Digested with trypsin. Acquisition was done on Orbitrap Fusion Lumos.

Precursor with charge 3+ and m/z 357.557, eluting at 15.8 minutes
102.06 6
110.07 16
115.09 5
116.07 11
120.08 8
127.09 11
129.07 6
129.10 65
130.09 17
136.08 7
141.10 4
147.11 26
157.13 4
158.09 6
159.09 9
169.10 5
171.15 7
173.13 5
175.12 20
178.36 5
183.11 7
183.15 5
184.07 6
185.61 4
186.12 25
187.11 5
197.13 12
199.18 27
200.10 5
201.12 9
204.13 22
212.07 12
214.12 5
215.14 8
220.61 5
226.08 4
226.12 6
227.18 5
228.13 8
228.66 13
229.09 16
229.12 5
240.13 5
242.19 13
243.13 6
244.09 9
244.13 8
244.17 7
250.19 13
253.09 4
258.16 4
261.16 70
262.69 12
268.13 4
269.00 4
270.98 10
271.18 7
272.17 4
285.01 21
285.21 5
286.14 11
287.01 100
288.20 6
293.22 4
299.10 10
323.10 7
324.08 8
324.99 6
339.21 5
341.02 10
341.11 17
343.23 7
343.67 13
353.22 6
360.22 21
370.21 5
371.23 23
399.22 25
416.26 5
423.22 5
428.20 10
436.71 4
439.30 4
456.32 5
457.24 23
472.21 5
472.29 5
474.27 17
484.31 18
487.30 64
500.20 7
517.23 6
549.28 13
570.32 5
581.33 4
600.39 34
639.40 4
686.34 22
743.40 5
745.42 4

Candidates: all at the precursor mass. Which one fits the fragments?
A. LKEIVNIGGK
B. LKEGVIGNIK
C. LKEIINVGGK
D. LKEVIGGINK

Answer: C
Matched fragment ions of the b and y series: 6 for A, 3 for B, 8 for C and 4 for D.

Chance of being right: 99%
Peak assignments:
- 102.06: imm. E
- 129.10: y1-H2O
- 130.09: y1-NH3
- 147.11: y1
- 186.12: y2-H2O
- 187.11: y2-NH3
- 204.13: y2
- 214.12: int(VGG)
- 242.19: b2
- 244.13: y3-NH3
- 261.16: y3
- 343.23: a3
- 353.22: b3-H2O
- 360.22: y4
- 371.23: b3
- 456.32: a4
- 457.24: y5-NH3
- 474.27: y5
- 484.31: b4
- 570.32: y6-NH3